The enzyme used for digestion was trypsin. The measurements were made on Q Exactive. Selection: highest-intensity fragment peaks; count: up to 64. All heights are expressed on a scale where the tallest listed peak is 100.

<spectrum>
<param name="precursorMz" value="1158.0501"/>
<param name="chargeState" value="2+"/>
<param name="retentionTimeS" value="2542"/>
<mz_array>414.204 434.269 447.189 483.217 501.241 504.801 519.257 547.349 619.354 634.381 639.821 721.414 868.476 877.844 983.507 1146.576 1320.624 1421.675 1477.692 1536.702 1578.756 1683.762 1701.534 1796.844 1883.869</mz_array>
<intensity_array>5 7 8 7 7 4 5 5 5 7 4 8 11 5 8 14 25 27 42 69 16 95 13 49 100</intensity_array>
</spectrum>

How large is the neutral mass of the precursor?
2314.086 Da, where the mass equals 2 times (m/z − 1.00728).

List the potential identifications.
GSSSISLFDTC(+71.04)YDFSSLSTVK
Estimated confidence: fairly confident

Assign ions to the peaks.
y(4) (434.269) | y(5) (547.349) | y(6) (634.381) | y(7) (721.414) | y(8) (868.476) | y(9) (983.507) | y(10) (1146.576) | y(11) (1320.624) | y(12) (1421.675) | y(13) (1536.702) | y(14) (1683.762) | y(15) (1796.844) | y(16) (1883.869) | b(5)-H2O (414.204) | b(6)-H2O (501.241)

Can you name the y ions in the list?
y4, y5, y6, y7, y8, y9, y10, y11, y12, y13, y14, y15 and y16.

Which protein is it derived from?
Protein ASPARTIC PROTEASE IN GUARD CELL 1 (ASPG1, Q9LS40), residues 409 to 429 (not unique: other genes encoding it, 2).